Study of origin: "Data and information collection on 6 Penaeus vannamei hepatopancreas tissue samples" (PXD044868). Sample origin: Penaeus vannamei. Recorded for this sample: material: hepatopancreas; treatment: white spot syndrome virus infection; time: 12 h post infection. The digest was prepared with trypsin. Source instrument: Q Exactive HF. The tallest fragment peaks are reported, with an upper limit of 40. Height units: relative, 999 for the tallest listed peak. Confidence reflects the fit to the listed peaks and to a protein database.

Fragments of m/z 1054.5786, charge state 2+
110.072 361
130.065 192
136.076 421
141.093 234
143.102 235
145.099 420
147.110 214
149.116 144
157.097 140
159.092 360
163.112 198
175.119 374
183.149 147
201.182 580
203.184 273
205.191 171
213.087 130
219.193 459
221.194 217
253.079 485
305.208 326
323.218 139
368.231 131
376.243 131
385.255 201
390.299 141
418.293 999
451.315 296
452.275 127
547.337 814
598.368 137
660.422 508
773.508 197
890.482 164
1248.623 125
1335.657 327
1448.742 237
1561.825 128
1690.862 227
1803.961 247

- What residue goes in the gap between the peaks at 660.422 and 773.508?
  With a residue mass of 113.084, leucine or isoleucine (L/I) matches the gap of 113.086.

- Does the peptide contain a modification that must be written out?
  Yes, report an iTRAQ 8-plex tag on the N-terminus.

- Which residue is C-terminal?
  Arginine (R)

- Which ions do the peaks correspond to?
  175.119 y(1); 385.255 y(3); 598.368 y(5); 890.482 y(7); 1248.623 y(11); 1335.657 y(12); 1448.742 y(13); 1561.825 y(14); 1690.862 y(15); 418.293 b(1); 547.337 b(2); 660.422 b(3); 773.508 b(4); 368.231 y(3)-NH3; 390.299 a(1); 136.076 immonium Y

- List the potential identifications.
  * (itraq8)-LEIISSAAEYENVPIR: 0.99